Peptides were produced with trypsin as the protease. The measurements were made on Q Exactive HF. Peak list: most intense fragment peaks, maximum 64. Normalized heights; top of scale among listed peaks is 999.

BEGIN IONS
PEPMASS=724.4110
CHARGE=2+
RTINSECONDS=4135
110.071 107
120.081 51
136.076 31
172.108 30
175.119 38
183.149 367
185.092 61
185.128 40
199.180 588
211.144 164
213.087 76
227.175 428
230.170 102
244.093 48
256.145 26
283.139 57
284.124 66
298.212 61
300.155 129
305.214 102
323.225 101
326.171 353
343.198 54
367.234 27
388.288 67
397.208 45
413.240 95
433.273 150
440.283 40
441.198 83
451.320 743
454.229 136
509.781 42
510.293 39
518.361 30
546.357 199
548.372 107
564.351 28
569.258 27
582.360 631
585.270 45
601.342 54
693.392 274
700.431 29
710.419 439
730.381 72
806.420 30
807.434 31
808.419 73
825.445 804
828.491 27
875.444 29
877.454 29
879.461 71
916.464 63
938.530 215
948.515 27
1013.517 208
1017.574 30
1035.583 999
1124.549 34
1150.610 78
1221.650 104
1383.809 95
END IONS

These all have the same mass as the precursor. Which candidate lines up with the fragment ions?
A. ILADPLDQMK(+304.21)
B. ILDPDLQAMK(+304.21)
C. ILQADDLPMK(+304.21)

Selected: A, ILADPLDQMK(+304.21). Counting the matched b and y ions gives 12 for A, 4 for B and 4 for C.

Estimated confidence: 99%
Fragment annotation: 183.149 is PL-CO internal, 185.092 is DP-CO internal, 185.128 is LA internal, 199.180 is a(2), 211.144 is PL internal, 213.087 is DP internal, 227.175 is b(2), 244.093 is DQ internal, 284.124 is ADP internal, 298.212 is b(3), 300.155 is LAD internal, 305.214 is tag ion, 326.171 is DPL internal, 397.208 is LADP internal, 413.240 is b(4), 441.198 is DPLD internal, 451.320 is y(1), 454.229 is PLDQ internal, 509.781 is y(6)-NH3++, 510.293 is b(5), 564.351 is y(2)-H2O, 582.360 is y(2), 585.270 is PLDQM internal, 693.392 is y(3)-NH3, 710.419 is y(3), 807.434 is y(4)-H2O, 808.419 is y(4)-NH3, 825.445 is y(4), 938.530 is y(5), 1017.574 is y(6)-H2O, 1035.583 is y(6), 1150.610 is y(7), 1221.650 is y(8)